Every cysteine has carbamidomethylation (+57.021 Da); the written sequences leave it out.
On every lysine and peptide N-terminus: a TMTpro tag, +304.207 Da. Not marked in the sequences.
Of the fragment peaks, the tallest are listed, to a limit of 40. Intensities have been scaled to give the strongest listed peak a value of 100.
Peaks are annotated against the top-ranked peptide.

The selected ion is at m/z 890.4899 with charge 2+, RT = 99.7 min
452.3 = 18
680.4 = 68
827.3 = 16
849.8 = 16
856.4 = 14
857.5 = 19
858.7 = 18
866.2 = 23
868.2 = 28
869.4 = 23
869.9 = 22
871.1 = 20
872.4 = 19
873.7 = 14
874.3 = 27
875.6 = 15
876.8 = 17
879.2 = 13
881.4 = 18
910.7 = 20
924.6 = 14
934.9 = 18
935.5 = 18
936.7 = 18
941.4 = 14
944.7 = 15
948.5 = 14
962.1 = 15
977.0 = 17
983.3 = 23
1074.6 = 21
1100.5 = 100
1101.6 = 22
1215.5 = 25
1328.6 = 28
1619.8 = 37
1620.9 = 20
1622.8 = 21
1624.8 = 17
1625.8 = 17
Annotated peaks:
| m/z | ion |
|---|---|
| 827.3 | y8 |
| 1100.5 | y10 +WS |
| 1215.5 | y11 +D |
| 1328.6 | y12 +L |
| 452.3 | b1 +F |
| 680.4 | b3 +LD |
| 935.5 | b5-H2O |
| 881.4 | parent-H2O++ |
| 1101.6 | y10 iso1 |
Matches: {"FLDWSGGVLQPTR": "more likely than not"}

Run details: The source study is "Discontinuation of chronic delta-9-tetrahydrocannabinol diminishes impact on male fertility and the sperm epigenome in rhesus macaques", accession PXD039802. The sample material stems from Macaca mulatta. The sample: run type: fraction series; material: seminal fluid; mixed conditions: pre-THC, moderate THC, heavy THC and post-discontinuation samples plus pooled reference. Enzymatic digestion was performed using trypsin. Which instrument? Orbitrap Fusion. The fragment scans are low resolution (about ±0.5 m/z).